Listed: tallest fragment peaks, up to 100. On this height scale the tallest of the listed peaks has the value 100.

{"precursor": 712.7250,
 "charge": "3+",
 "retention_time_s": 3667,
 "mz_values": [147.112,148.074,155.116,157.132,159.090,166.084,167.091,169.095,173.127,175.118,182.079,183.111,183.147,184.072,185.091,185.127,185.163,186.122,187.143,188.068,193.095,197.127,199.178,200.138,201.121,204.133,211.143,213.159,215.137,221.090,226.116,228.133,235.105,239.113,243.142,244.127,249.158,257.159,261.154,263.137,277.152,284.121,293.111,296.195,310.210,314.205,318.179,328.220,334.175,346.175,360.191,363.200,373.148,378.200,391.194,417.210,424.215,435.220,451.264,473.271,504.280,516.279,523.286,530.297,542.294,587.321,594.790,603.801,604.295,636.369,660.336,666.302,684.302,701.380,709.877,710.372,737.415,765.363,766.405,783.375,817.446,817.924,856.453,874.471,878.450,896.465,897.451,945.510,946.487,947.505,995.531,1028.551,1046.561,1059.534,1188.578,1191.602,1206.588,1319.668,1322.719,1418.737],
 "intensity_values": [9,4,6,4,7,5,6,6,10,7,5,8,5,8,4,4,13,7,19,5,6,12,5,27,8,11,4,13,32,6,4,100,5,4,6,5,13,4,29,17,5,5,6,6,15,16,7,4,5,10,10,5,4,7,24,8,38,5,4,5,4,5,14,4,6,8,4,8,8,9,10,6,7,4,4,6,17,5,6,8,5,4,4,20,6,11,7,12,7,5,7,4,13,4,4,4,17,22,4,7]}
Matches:
1) (cam)-LGYLTLVLC(cam)TAHTLVYGGK | fair, 70%
Marked peaks:
- y1, 147.112
- int(LV-CO), 185.163
- y2-H2O, 186.122
- int(LT-CO), 187.143
- int(GY-CO), 193.095
- int(LT-H2O), 197.127
- a2, 200.138
- y2, 204.133
- int(LV), 213.159
- int(LT), 215.137
- int(GY), 221.090
- b2, 228.133
- int(HT), 239.113
- y3-H2O, 243.142
- y3-NH3, 244.127
- int(YL-CO), 249.158
- y3, 261.154
- int(VY), 263.137
- int(YL), 277.152
- int(TLV-H2O), 296.195
- int(LTL-H2O), 310.210
- int(TLV), 314.205
- int(LTL), 328.220
- int(GYL), 334.175
- int(YLT-H2O), 360.191
- a3, 363.200
- int(YLT), 378.200
- b3, 391.194
- y4, 424.215
- int(GYLT), 435.220
- int(HTLV), 451.264
- b4, 504.280
- y5, 523.286
- b5-H2O, 587.321
- y11-H2O 2+, 594.790
- y11 2+, 603.801
- y6, 636.369
- y12 2+, 660.336
- y13 2+, 709.877
- y7, 737.415
- y14 2+, 766.405
- y8-H2O, 856.453
- y8, 874.471
- y9, 945.510
- y17-NH3 2+, 946.487
- b18 2+, 995.531
- y10-H2O, 1028.551
- y10, 1046.561
- y11-H2O, 1188.578
- y11, 1206.588
- y12, 1319.668
- y13, 1418.737

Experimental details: Proteolysis: trypsin. Dissociation method: HCD.